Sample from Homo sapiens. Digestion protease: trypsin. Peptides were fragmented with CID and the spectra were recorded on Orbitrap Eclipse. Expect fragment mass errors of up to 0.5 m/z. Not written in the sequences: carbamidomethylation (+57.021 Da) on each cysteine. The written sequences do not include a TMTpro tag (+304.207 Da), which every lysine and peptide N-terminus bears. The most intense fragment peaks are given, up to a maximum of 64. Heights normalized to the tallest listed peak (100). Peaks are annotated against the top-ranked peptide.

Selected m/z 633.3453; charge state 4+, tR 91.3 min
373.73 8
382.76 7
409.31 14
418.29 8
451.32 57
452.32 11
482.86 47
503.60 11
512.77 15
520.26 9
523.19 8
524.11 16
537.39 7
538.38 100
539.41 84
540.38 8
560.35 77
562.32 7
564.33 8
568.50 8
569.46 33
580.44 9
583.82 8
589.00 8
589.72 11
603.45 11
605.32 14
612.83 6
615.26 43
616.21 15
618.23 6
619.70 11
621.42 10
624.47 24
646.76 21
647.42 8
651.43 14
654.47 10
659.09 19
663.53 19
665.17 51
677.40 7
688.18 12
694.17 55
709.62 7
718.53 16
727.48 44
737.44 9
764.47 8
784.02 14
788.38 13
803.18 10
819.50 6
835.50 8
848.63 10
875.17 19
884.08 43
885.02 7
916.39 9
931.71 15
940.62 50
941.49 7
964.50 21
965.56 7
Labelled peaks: y1 (451.32), y2 (538.38), y3 (651.43), y7^2 (562.32), y8^2 (619.70), y9^2 (663.53), y10^2 (727.48), y11^2 (784.02), y12^2 (848.63), b2 (564.33), b3 (677.40), b5 (835.50), b6 (964.50), b8^2 (603.45), b9^2 (646.76), b12^2 (819.50), b14^2 (940.62), b14-H2O^2 (931.71), y13^2 or b13^2 (884.08), y1 M+1 (452.32), b6 M+1 (965.56)
Best hit: MQLSAELQSDTEEILSK [high]
PTMs: only the fixed ones
Molecular formula: C96[13C]14H186N22[15N]4O38S
Error: +1.1 ppm
Explained intensity: 39%
Taxon: Homo sapiens
Residues whose order the peaks leave open: M1-Q2, S4-A5, T11-E12, E13-I14